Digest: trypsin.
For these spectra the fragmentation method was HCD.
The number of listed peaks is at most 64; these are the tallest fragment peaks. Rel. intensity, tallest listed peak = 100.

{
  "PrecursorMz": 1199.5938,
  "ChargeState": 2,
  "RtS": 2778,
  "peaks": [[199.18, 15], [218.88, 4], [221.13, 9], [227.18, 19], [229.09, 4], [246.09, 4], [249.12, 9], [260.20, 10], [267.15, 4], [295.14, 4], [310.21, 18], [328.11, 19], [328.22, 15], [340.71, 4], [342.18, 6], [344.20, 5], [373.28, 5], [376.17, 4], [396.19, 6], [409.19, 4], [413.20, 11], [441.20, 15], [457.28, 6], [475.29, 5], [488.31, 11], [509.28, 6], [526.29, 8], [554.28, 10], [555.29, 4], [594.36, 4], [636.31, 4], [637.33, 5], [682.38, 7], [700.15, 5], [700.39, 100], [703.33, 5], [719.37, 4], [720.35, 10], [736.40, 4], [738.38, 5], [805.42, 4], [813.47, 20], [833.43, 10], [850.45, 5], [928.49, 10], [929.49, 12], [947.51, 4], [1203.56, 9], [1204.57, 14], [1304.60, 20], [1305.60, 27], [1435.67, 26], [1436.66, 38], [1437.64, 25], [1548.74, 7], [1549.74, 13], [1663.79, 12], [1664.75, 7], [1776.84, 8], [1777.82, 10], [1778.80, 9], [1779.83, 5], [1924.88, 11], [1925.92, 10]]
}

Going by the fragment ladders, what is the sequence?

The precursor at m/z 1199.5938 with charge 2+ has a neutral mass of 2397.173 Da.

y series, reading in from the C-terminus, initial value water plus a proton (19.018):
y2 260.20: +241.18 = possibly K + L/I (order not shown)
y3 373.28: +113.08 = L/I
y4 488.31: +115.03 = D
y6 700.39: +212.08 = possibly D + P (order not shown)
y7 813.47: +113.08 = L/I
y8 928.49: +115.02 = D
y10 1203.56: +275.07 = possibly C(+57.02) + D (order not shown)
y11 1304.60: +101.04 = T
y13 1548.74: +244.14 = possibly F + P, or L/I + M (order not shown)
y15 1776.84: +228.10 = possibly D + L/I, or E + V, or M + P, or N + N (order not shown)
Remaining mass between the last y ion and MH+: 621.34 = a gap (residues unknown)

Start at 1.007 (a proton) and follow the b series from the N-terminus:
b2 227.18: +226.17 = a mass that would fit L/I + L/I
b3 328.22: +101.04 = T
b4 475.29: +147.07 = F
b6 736.40: +261.11 = possibly F + N (order not shown)
b7 850.45: +114.05 = N

Given the precursor mass, the b ion at 475.29 and the y ion at 1776.84 break bonds that are 147.06 apart: F
Given the precursor mass, the b ion at 736.40 and the y ion at 1776.84 break bonds that are 114.05 apart: N

The steps fix [226.17 Da]TFFNN[244.14 Da]T[275.07 Da]DL[212.08 Da]DL[241.18 Da], where a mass stands for residues that they leave open. Read L as L or I.

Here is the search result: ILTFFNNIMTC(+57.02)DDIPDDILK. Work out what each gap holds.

226.17 Da is IL, whose residues add up to 226.168.
244.14 Da is IM, whose residues add up to 244.125.
275.07 Da is C(+57.02)D, whose residues add up to 275.058.
212.08 Da is PD, whose residues add up to 212.080.
241.18 Da is LK, whose residues add up to 241.179.
Total: 2397.160 Da calculated, 2397.173 Da from the precursor.

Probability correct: 99%
Annotated peaks:
mz,ion
199.18,a2
221.13,int. TF-CO
227.18,b2
229.09,int. NN
249.12,int. TF
260.20,y2
267.15,int. FF-CO
295.14,int. FF
310.21,b3-H2O
328.11,int. PDD
328.22,b3
342.18,int. NNI
373.28,y3
396.19,int. TFF
441.20,int. DDIP
457.28,b4-H2O
475.29,b4
488.31,y4
509.28,int. LTFF
554.28,int. PDDIL
682.38,y6-H2O
700.39,y6
736.40,b6
813.47,y7
833.43,b7-NH3
850.45,b7
928.49,y8
1203.56,y10
1304.60,y11
1305.60,y11 13C
1548.74,y13
1549.74,y13 13C
1776.84,y15
1777.82,b15-H2O
1778.80,b15-NH3